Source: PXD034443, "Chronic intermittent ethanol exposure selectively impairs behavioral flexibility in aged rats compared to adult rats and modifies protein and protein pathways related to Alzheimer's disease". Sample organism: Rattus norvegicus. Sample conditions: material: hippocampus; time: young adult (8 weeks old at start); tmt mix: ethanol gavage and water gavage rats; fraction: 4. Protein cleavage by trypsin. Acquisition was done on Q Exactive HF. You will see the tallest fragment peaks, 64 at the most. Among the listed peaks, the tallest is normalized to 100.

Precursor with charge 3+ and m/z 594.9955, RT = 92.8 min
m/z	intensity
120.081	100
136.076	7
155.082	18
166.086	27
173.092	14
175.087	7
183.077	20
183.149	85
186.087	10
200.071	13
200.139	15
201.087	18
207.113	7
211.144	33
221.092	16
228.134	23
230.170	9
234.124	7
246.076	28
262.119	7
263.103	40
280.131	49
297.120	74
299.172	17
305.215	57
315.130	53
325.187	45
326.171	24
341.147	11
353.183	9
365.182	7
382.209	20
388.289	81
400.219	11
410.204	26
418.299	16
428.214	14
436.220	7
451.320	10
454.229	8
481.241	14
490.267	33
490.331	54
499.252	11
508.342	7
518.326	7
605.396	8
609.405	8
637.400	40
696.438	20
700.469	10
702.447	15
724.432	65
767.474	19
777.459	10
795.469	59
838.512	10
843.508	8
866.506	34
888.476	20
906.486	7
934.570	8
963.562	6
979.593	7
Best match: EANLAASFGK[+304.2071]PINF (prob. 0.99)
Modified residues: a TMTpro tag on K10
Precursor error: +0.6 ppm
Share of listed intensity explained: 49%
Bonds covered: 8 of 13
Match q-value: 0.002
Protein: Dihydrolipoyl dehydrogenase, mitochondrial (Dld, Q6P6R2)
Measured neutral mass: 1781.965 Da
Fragment assignments: {"immonium F": 120.081, "b(3)-H2O": 297.120, "internal-SFGK[+304.2071]": 724.432, "tag ion": 305.215, "b(3)": 315.130, "y(2)": 280.131, "internal-PIN": 325.187, "y(2)-NH3": 263.103, "internal-FGK[+304.2071]": 637.400, "y(4)": 490.267, "y(1)": 166.086, "b(4)-H2O": 410.204, "b(2)-H2O": 183.077, "b(2)": 201.087, "internal-ANL": 299.172, "b(5)-H2O": 481.241, "b(4)": 428.214, "a(2)": 173.092, "a(4)": 400.219, "b(5)": 499.252, "internal-GK[+304.2071]PI": 700.469, "y(2)-H2O": 262.119, "y(6)": 979.593}